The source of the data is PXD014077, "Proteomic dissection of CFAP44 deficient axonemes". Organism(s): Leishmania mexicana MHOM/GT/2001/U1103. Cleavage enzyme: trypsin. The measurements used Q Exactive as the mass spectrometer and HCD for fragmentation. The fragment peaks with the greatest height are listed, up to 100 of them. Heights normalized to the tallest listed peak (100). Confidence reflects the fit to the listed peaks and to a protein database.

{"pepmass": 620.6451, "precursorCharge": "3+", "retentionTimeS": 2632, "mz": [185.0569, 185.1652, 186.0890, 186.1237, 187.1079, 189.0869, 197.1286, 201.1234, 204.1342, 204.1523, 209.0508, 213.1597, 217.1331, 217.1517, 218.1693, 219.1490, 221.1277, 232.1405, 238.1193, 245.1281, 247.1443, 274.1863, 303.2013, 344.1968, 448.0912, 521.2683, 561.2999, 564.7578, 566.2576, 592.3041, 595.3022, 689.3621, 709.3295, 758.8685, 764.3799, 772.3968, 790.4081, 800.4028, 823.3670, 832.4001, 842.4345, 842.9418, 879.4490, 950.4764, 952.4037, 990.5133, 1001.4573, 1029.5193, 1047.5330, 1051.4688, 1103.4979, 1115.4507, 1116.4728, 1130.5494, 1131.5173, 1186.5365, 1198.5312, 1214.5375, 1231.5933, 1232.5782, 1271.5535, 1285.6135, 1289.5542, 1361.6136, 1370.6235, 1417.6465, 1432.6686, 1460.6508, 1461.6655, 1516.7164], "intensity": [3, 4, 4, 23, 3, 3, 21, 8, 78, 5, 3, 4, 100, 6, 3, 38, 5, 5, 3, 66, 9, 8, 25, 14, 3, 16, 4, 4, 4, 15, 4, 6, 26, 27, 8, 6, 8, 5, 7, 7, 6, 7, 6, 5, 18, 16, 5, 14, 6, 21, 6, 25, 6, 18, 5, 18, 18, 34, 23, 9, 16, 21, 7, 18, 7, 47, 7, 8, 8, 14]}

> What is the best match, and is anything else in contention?
1. VPFVGETTYRDEYVGK | 0.99

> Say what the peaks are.
- y2, 204.1342
- y3, 303.2013
- y5, 595.3022
- y9, 1130.5494
- y10, 1231.5933
- y12, 1417.6465
- y12 2+, 709.3295
- y13, 1516.7164
- y13 2+, 758.8685
- y14 2+, 832.4001
- b2, 197.1286
- b3, 344.1968
- y2-H2O, 186.1237
- y2-NH3, 187.1079

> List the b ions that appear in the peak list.
b2 and b3.

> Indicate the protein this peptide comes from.
STOP axonemal protein (LMXM_24_1980, E9AX44), residues 35 to 50.